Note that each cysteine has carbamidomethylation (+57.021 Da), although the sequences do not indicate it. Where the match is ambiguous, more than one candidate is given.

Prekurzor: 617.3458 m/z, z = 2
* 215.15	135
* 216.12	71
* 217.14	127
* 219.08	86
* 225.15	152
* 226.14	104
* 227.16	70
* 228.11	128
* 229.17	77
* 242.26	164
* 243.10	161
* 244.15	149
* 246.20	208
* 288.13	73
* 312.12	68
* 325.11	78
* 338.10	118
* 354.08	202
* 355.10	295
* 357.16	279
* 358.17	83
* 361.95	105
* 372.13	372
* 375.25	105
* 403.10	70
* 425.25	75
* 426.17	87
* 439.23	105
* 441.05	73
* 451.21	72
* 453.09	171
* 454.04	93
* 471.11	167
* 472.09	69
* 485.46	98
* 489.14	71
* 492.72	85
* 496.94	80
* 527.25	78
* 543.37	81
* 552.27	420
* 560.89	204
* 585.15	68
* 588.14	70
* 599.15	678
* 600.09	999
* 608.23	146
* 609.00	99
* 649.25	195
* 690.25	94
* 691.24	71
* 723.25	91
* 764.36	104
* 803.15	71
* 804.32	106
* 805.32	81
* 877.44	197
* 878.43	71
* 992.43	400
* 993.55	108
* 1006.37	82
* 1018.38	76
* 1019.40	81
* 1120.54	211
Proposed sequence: LQDLDK(but)LYR
Reliability: highly likely
Runners-up: none
Modified residues: butyrylation on K6; Precursor mass error: +0.5 ppm; Matched intensity: 29%; Bond coverage: 7 of 8; Organism: Bacillus subtilis; Precursor neutral mass: 1232.677 Da; Order not shown by the fragments: Y8-R9
Interpreted peaks:
y2: 338.10
y3: 451.21
y4: 649.25
y4^2+: 325.11
y5: 764.36
y6: 877.44
y6^2+: 439.23
y7: 992.43
y7^2+: 496.94
y8: 1120.54
y8^2+: 560.89
b3: 357.16
b5: 585.15
b2-NH3: 225.15
b4-NH3: 453.09
precursor-H2O^2+: 608.23
b3 iso1: 358.17
y7 iso1: 993.55

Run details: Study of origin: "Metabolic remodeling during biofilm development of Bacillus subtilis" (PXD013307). Organism(s): Bacillus subtilis subsp. subtilis NCIB 3610 = ATCC 6051 = DSM 10. Conditions of this sample: strain: NCIB 3610; material: pellicle biofilm cells; time: 28 h. Peptides were produced with trypsin as the protease. Dissociation method: HCD. MS2 resolution: low (0.5 m/z tolerance).